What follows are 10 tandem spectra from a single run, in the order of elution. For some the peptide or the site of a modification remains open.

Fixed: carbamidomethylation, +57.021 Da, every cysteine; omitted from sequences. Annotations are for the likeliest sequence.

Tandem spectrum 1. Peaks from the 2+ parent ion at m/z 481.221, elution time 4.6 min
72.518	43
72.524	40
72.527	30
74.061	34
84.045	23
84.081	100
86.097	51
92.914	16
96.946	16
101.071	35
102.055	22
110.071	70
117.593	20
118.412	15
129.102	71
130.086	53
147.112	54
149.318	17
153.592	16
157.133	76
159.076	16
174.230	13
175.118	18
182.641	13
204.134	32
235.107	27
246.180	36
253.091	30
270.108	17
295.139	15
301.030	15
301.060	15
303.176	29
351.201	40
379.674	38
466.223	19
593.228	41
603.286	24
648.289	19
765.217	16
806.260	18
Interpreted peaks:
| m/z | ion |
|---|---|
| 147.112 | y1 |
| 204.134 | y2 |
| 351.201 | y3 |
| 603.286 | y5 |
| 129.102 | y1-18 |
| 130.086 | y1-17 |
| 379.674 | y7-17(2+) |
| 270.108 | b3-18 |
| 593.228 | b6-18 |
| 102.055 | a1 |
| 159.076 | a2 |
| 74.061 | imm. T |
| 84.045 | imm. E-18 |
| 84.081 | imm. K-17 |
| 110.071 | imm. H |
Candidates:
#1 EGTAHDFGK [confident, 99%]
Modifications: none | Formula: C41H60N12O15 | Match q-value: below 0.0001 | Protein: Glucose-1-phosphate adenylyltransferase (glgC1, A0A0K2GD78) | Residues whose order the peaks leave open: E1-A4, H5-D6

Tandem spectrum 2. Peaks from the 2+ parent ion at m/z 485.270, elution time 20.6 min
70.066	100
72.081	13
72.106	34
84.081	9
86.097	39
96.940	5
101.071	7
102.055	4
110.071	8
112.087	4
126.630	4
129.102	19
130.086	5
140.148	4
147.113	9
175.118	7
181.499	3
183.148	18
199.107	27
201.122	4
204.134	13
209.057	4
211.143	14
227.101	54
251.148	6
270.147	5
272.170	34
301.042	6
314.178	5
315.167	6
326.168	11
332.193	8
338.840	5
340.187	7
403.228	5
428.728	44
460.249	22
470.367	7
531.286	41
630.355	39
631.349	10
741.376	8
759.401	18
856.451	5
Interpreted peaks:
| m/z | ion |
|---|---|
| 147.113 | y1 |
| 204.134 | y2 |
| 332.193 | y3 |
| 403.228 | y4 |
| 460.249 | y5 |
| 531.286 | y6 |
| 630.355 | y7 |
| 759.401 | y8 |
| 856.451 | y9 |
| 428.728 | y9(2+) |
| 211.143 | b2 |
| 340.187 | b3 |
| 129.102 | y1-18 |
| 130.086 | y1-17 |
| 315.167 | y3-17 |
| 183.148 | a2 |
| 199.107 | internal PE-28 |
| 227.101 | internal PE |
| 326.168 | internal PEV |
| 70.066 | imm. P |
| 72.081 | imm. V |
| 84.081 | imm. K-17 |
| 86.097 | imm. L/I |
| 101.071 | imm. Q |
| 102.055 | imm. E |
Candidates:
#1 LPEVAGAQGK [probable, 90%]
Modifications: none | Formula: C42H72N12O14 | Residues whose order the peaks leave open: none

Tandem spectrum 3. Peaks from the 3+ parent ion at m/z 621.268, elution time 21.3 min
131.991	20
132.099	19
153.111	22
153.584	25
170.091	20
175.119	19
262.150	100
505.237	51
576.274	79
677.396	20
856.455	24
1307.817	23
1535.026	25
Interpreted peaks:
| m/z | ion |
|---|---|
| 175.119 | y1 |
| 262.150 | y2 |
| 505.237 | y5 |
| 576.274 | y6 |
Candidates:
#1 QSEEMAHSEGTVAGADSR [possible, 60%]

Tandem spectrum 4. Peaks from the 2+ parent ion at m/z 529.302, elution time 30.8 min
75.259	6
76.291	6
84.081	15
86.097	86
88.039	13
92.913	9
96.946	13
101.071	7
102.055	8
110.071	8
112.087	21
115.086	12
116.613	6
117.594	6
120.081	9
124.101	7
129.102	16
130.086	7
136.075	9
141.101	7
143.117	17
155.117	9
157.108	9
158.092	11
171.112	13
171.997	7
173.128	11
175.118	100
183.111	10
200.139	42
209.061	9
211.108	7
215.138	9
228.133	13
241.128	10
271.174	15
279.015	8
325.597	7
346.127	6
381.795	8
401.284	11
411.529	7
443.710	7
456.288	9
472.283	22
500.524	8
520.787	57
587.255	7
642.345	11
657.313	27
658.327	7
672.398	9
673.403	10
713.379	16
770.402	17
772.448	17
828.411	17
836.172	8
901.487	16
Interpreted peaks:
| m/z | ion |
|---|---|
| 175.118 | y1 |
| 401.284 | y3 |
| 772.448 | y6 |
| 901.487 | y7 |
| 657.313 | b5 |
| 770.402 | b6 |
| 157.108 | y1-18 |
| 158.092 | y1-17 |
| 271.174 | y2-17 |
| 520.787 | parent-17(2+) |
| 86.097 | imm. L/I |
| 102.055 | imm. E |
| 112.087 | imm. R-17 |
Candidates:
#1 REEIEILR [confident, 99%]
Modifications: none | Formula: C45H80N14O15 | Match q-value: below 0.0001 | Protein: Cell division protein FtsX (NITMOv2_3560, A0A0K2GH69) | Residues whose order the peaks leave open: E3-E5

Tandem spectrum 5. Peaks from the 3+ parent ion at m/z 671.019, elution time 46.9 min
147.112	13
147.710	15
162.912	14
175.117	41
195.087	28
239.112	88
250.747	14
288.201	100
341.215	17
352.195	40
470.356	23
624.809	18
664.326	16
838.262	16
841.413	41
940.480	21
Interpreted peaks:
| m/z | ion |
|---|---|
| 175.117 | y1 |
| 288.201 | y2 |
| 841.413 | y7 |
| 940.480 | y8 |
| 624.809 | y11(2+) |
| 239.112 | b2 |
| 352.195 | b3 |
| 341.215 | internal LLN |
Candidates:
#1 THLLNAIGNHVAEHTDLR [probable, 90%]
Modifications: none | Formula: C86H139N29O27 | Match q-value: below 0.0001 | Protein: Chromosomal replication initiator protein DnaA (dnaA, A0A0K2G696) | Residues whose order the peaks leave open: T1-H2, L4-I7, G8-H10, A12-D16

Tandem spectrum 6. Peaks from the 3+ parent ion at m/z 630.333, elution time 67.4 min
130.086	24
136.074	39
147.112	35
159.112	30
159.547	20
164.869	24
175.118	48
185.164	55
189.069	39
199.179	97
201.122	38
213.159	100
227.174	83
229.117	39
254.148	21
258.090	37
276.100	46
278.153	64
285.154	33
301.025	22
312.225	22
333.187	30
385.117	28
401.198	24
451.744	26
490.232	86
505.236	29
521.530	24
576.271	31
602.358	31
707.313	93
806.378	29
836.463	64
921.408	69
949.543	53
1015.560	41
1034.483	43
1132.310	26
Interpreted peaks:
| m/z | ion |
|---|---|
| 147.112 | y1 |
| 278.153 | y2 |
| 490.232 | y4 |
| 451.744 | y8(2+) |
| 1015.560 | y9 |
| 189.069 | b2 |
| 276.100 | b3 |
| 130.086 | y1-17 |
| 258.090 | b3-18 |
| 285.154 | internal ANV |
Candidates:
#1 MGSVVEATVLANVKPDMK [probable, 90%]
Modifications: none | Formula: C81H141N21O26S2 | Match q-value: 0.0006 | Protein: NAD-dependent aldehyde dehydrogenase (NITMOv2_4299, A0A0K2GIB6) | Residues whose order the peaks leave open: M1-G2, V4-V9, A11-K14, P15-D16
Probable second peptide in the scan: VLVIAYSAVGIR, 2+, precursor 630.89. Ions: y1 175.118, b2 213.159, b3 312.225, y6 602.358, y8 836.463, y9 949.543

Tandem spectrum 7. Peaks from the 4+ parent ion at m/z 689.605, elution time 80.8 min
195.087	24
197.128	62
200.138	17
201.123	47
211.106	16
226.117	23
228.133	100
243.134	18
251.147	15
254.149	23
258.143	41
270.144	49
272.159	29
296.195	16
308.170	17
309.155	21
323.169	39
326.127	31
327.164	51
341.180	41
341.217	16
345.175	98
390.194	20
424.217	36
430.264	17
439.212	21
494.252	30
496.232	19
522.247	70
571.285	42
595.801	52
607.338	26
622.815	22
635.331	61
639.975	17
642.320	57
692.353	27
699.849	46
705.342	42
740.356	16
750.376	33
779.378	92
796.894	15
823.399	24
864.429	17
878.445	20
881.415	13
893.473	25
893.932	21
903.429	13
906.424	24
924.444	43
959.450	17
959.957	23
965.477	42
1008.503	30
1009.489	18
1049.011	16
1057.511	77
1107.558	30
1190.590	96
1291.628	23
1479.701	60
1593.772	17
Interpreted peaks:
| m/z | ion |
|---|---|
| 424.217 | y4 |
| 571.285 | y5 |
| 642.320 | y6 |
| 779.378 | y7 |
| 390.194 | y7(2+) |
| 878.445 | y8 |
| 965.477 | y9 |
| 1190.590 | y11 |
| 595.801 | y11(2+) |
| 1291.628 | y12 |
| 1479.701 | y14 |
| 740.356 | y14(2+) |
| 796.894 | y15(2+) |
| 893.932 | y17(2+) |
| 959.450 | y18(2+) |
| 639.975 | y18(3+) |
| 1057.511 | y20(2+) |
| 705.342 | y20(3+) |
| 272.159 | b3 |
| 1049.011 | y20-17(2+) |
| 254.149 | b3-18 |
| 341.180 | b4-18 |
| 258.143 | internal SIG |
| 308.170 | internal GHL |
| 309.155 | internal TPQ-18 |
| 326.127 | internal MGH |
| 327.164 | internal TPQ |
| 345.175 | internal SSIG |
| 439.212 | internal MGHL |
| 522.247 | internal PVMGH |
| 635.331 | internal PVMGHL |
| 959.957 | y18(2+) 13C |
Candidates:
#1 AISSIGIPVMGHLGMTPQSVHAFGGYK [confident, 99%]
Modifications: none | Formula: C124H195N33O34S2 | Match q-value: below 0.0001 | Protein: 3-methyl-2-oxobutanoate hydroxymethyltransferase (panB, A0A0K2G807) | Residues whose order the peaks leave open: A1-S3, S4-I7, P8-V9, G11-H12, G14-M15, P17-Q18, G24-K27

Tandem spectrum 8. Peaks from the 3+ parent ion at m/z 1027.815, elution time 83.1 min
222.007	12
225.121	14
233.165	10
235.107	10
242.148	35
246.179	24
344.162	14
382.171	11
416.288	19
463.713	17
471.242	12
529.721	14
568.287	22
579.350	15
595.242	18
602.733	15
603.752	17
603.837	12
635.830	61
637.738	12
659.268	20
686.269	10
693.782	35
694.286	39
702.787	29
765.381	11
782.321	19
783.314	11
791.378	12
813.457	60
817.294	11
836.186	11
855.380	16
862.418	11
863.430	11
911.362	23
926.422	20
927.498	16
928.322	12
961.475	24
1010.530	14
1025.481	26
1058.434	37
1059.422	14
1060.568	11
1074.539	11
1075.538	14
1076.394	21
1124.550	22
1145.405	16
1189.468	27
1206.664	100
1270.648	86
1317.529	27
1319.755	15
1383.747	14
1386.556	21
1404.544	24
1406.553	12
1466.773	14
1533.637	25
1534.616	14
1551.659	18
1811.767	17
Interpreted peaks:
| m/z | ion |
|---|---|
| 246.179 | y2 |
| 416.288 | y4 |
| 579.350 | y5 |
| 813.457 | y7 |
| 927.498 | y8 |
| 1074.539 | y9 |
| 1270.648 | y11 |
| 635.830 | y11(2+) |
| 1383.747 | y12 |
| 242.148 | b2 |
| 782.321 | b6 |
| 911.362 | b7 |
| 1058.434 | b8 |
| 529.721 | b8(2+) |
| 1189.468 | b9 |
| 595.242 | b9(2+) |
| 1317.529 | b10 |
| 659.268 | b10(2+) |
| 1404.544 | b11 |
| 702.787 | b11(2+) |
| 1551.659 | b12 |
| 1811.767 | b14 |
| 1010.530 | y9-64 |
| 1206.664 | y11-64 |
| 603.837 | y11-64(2+) |
| 225.121 | b2-17 |
| 1386.556 | b11-18 |
| 693.782 | b11-18(2+) |
| 694.286 | b11-17(2+) |
| 1533.637 | b12-18 |
| 1534.616 | b12-17 |
| 235.107 | internal SF |
| 344.162 | internal PVM[+15.9949] |
| 568.287 | internal PHYAV |
| 1075.538 | y9 13C |
Candidates:
#1 LQCDQHEFMQSFFLPVM[+15.9949]NPHYAVVK [confident, 99%]
Modifications: oxidation on M17 | Formula: C140H205N35O38S3 | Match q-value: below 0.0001 | Protein: Rhamnogalacturonan lyase domain-containing protein (NITMOv2_3655, A0A0K2GHF5) | Residues whose order the peaks leave open: L1-Q2, C3-H6, P15-V16, P19-H20, A22-V23, V24-K25

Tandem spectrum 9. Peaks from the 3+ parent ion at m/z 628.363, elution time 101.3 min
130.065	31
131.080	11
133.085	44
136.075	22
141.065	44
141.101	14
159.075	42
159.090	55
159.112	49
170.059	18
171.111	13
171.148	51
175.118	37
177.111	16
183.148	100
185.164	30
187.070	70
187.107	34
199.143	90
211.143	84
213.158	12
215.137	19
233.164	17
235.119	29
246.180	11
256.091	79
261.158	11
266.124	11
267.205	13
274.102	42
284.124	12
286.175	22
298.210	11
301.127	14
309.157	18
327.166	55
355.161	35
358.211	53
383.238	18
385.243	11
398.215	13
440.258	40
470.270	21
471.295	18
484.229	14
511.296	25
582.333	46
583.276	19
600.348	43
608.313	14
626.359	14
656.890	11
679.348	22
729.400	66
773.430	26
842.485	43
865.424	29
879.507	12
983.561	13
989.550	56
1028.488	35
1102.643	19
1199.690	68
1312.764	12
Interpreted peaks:
| m/z | ion |
|---|---|
| 246.180 | y2 |
| 383.238 | y3 |
| 440.258 | y4 |
| 511.296 | y5 |
| 582.333 | y6 |
| 729.400 | y7 |
| 842.485 | y8 |
| 989.550 | y9 |
| 1102.643 | y10 |
| 1199.690 | y11 |
| 600.348 | y11(2+) |
| 1312.764 | y12 |
| 656.890 | y12(2+) |
| 187.070 | b2 |
| 274.102 | b3 |
| 256.091 | b3-18 |
| 355.161 | b4-18 |
| 159.075 | a2 |
| 266.124 | internal AGH |
| 286.175 | internal SVV |
| 298.210 | internal VVV |
| 358.211 | internal PLF |
| 385.243 | internal SVVV |
| 471.295 | internal LPLF |
Candidates:
#1 ADSVVVLPLFLFAAGHVK [confident, 99%]
Modifications: none | Formula: C91H143N21O22 | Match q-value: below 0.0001 | Protein: Sirohydrochlorin cobaltochelatase (cbiX, A0A0K2GAX3) | Residues whose order the peaks leave open: A1-D2, V17-K18
Probable second peptide in the scan: GTWDFLHYWANVGYR, 3+, precursor 628.96. Ions: y1 175.118, y5 608.313, y6 679.348, y7 865.424, y8 1028.488

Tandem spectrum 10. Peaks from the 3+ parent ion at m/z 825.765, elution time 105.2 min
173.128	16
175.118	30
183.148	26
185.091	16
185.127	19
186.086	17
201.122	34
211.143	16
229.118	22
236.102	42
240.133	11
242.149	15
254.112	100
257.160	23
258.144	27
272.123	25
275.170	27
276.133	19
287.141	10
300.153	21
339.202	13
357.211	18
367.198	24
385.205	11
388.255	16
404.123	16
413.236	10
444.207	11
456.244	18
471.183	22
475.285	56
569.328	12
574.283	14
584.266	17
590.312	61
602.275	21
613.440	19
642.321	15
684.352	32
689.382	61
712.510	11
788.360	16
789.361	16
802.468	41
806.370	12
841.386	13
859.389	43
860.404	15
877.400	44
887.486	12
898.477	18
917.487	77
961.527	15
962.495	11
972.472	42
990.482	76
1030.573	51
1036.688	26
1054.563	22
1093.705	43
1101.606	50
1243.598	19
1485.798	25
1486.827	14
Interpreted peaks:
| m/z | ion |
|---|---|
| 275.170 | y2 |
| 388.255 | y3 |
| 475.285 | y4 |
| 590.312 | y5 |
| 689.382 | y6 |
| 802.468 | y7 |
| 917.487 | y8 |
| 1030.573 | y9 |
| 1101.606 | y10 |
| 1485.798 | y14 |
| 602.275 | b7 |
| 806.370 | b9 |
| 877.400 | b10 |
| 990.482 | b11 |
| 257.160 | y2-18 |
| 258.144 | y2-17 |
| 471.183 | b6-18 |
| 584.266 | b7-18 |
| 788.360 | b9-18 |
| 859.389 | b10-18 |
| 972.472 | b11-18 |
| 1243.598 | b14-18 |
| 574.283 | a7 |
| 962.495 | a11 |
| 173.128 | internal SI-28 |
| 183.148 | internal IP-28 |
| 185.091 | internal PS |
| 185.127 | internal AI |
| 201.122 | internal SI |
| 211.143 | internal IP |
| 229.118 | internal LD |
| 242.149 | internal LQ |
| 254.112 | internal PSS-18 |
| 272.123 | internal PSS |
| 276.133 | internal GFA |
| 300.153 | internal EGI |
| 385.205 | internal IPSS |
| 413.236 | internal IALD |
| 444.207 | internal DSLQ |
| 456.244 | internal PSSIA |
| 569.328 | internal PSSIAL |
| 789.361 | b9-18 13C |
Candidates:
#1 TGGSEGIGFAIPSSIALDIVDSLQK [confident, 99%]
Modifications: none | Formula: C109H179N27O38 | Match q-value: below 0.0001 | Protein: Putative periplasmic serine endoprotease DegP-like (htrA, A0A0K2GGK4) | Residues whose order the peaks leave open: T1-I7, G8-F9, P12-I15, Q24-K25

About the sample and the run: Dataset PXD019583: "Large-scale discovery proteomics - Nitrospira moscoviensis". Sample from Nitrospira moscoviensis. Sample details: run type: fraction series; strain: M-1; genome: NZ_CP011801.1; material: cells; medium: NOB mineral salts medium with nitrite; setting: membrane bioreactor, steady state; extract: soluble protein fraction, high pH reversed-phase fractionated; fraction: high pH fraction 8. Digestion: trypsin. The instrument was Q Exactive.